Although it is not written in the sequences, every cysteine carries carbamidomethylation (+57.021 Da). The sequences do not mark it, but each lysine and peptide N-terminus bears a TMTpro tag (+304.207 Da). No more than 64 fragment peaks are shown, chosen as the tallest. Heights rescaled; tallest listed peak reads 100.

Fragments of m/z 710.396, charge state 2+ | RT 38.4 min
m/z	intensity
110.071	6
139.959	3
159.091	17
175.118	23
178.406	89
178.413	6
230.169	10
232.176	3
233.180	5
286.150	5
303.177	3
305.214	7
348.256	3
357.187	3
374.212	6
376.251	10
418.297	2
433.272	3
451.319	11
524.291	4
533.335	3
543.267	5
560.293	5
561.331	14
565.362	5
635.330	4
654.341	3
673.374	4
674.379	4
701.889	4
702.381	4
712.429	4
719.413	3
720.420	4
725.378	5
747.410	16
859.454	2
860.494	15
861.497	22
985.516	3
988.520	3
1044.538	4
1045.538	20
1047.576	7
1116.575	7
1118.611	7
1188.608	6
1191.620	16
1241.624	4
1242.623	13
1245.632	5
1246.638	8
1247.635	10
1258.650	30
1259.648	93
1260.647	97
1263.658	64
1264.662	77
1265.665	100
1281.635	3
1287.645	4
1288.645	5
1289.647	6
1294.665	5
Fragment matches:
y1: 175.118
y2: 303.177
y3: 374.212
y4: 560.293
y5: 673.374
y6: 859.454
y8: 1044.538
b1: 376.251
b2: 433.272
b3: 561.331
b4: 747.410
b5: 860.494
y2-NH3: 286.150
y3-NH3: 357.187
y4-NH3: 543.267
a1: 348.256
a3: 533.335
a4: 719.413
immonium W: 159.091
tag ion: 305.214
Hits: {"AGQWLWAQR": 0.99}
Formula: C60[13C]7H99N17[15N]2O15
Calculated monoisotopic mass: 1418.7744 Da
Share of listed intensity explained: 16%
Bonds covered: 8 of 8
Protein: Interferon regulatory factor 3 (IRF3, Q14653)
Protein positions: 277-285

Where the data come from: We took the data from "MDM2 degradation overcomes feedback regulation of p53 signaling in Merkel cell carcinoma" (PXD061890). Species: Homo sapiens. The peptides come from proteins digested with trypsin. Run on Orbitrap Fusion Lumos, fragmented with HCD.